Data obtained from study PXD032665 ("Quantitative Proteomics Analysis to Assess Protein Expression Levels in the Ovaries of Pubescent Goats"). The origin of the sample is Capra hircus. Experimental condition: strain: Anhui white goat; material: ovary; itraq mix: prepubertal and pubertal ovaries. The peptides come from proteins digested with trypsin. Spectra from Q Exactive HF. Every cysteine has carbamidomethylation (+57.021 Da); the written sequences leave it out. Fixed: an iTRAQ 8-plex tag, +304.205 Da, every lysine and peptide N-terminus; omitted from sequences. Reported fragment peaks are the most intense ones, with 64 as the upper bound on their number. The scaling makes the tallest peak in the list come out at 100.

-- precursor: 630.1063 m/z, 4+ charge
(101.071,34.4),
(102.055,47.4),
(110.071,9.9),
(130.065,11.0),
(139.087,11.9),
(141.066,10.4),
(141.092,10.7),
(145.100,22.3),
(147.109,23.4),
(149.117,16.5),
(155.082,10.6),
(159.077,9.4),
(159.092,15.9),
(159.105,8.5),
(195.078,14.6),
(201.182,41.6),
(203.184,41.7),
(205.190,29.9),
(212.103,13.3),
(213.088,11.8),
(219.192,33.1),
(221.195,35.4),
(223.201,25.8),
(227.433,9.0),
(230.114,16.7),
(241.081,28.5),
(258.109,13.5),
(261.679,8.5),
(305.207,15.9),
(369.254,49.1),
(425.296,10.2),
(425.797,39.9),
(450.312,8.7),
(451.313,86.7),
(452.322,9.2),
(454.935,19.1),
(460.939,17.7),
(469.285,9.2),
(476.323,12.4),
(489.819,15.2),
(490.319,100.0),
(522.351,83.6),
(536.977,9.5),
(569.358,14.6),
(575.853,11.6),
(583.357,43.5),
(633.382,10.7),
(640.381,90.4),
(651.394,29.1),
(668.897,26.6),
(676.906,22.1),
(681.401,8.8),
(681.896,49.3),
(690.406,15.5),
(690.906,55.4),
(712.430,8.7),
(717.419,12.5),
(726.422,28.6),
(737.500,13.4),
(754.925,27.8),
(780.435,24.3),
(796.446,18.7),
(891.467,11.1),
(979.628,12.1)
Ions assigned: y1 +K (451.313) | y2 +A (522.351) | y2^2 (261.679) | y3 +E (651.394) | y4 +E (780.435) | b1 +K (737.500) | b1^2 (369.254) | b2^2 +L (425.797) | b3 +E (979.628) | b3^2 (490.319) | b4^2 +W (583.357) | b5^2 +N (640.381) | b6^2 +T (690.906) | b7^2 +A (726.422) | b8^2 +G (754.925) | y3-H2O (633.382) | y5-NH3 (891.467) | b6-H2O^2 (681.896) | b7-H2O^2 (717.419) | b9-H2O^2 (796.446) | internal-GT-H2O (141.066) | internal-GT (159.077) | imm(Q) (101.071) | imm(E) (102.055) | imm(W) (159.092) | cleaved tag (305.207)
Candidates:
1. KLEWNTAGTQEEAK, probability 99%
PTMs: only the fixed ones; Calculated mass: 2516.4003 Da; Bond coverage: 12 of 13; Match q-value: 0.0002; Neutral mass: 2516.396 Da